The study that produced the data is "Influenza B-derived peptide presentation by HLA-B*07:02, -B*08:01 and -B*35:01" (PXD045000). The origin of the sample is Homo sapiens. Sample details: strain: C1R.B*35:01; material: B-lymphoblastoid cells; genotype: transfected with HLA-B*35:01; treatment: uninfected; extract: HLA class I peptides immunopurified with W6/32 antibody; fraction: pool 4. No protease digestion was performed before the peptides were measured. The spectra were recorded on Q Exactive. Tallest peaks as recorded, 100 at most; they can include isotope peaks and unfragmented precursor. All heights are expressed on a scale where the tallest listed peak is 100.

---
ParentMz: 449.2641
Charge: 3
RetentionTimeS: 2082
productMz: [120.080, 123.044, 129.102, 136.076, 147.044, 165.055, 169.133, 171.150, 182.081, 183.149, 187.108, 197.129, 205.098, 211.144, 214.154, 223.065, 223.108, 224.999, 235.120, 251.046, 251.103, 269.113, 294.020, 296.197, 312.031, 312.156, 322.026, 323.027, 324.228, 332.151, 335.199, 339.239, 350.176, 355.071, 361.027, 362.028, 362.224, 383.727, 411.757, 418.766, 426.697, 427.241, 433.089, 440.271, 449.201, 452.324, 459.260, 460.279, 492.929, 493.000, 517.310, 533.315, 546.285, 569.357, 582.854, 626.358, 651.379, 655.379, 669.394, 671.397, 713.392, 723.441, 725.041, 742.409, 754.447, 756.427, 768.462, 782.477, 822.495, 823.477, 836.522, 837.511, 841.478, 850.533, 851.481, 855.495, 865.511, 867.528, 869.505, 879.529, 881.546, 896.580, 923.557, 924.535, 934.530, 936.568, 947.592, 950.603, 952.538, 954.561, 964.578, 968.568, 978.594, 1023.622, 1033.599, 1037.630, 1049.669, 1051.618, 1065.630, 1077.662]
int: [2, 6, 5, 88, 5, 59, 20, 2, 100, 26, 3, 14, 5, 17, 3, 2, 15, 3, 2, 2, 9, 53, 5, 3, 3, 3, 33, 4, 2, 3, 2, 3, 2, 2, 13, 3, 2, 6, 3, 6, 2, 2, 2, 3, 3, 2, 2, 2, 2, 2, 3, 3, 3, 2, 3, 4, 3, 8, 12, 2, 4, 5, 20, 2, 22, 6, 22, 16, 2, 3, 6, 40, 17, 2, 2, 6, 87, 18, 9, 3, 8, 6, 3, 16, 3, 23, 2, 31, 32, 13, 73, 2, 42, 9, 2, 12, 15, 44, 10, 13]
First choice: IPIKKSDPVVSY
Confidence: confident
Modified residues: none | Molecular formula: C63H104N14O18 | Precursor mass error: +3.8 ppm | Explained intensity: 35% | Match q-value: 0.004 | Organism: Homo sapiens | Observed mass: 1344.770 Da | Residues whose order the peaks leave open: I1-P2, K5-D7
Ions assigned: y1 = 182.081; y2 = 269.113; b2 = 211.144; b3 = 324.228; b4 = 452.324; b7 = 782.477; b8 = 879.529; b8(2+) = 440.271; b9 = 978.594; b10 = 1077.662; b11(2+) = 582.854; y2-H2O = 251.103; a2 = 183.149; a9 = 950.603; a10 = 1049.669; int. PVV = 296.197; int. DPV = 312.156; int. PIK = 339.239; int. PIKKSD = 669.394; imm. Y = 136.076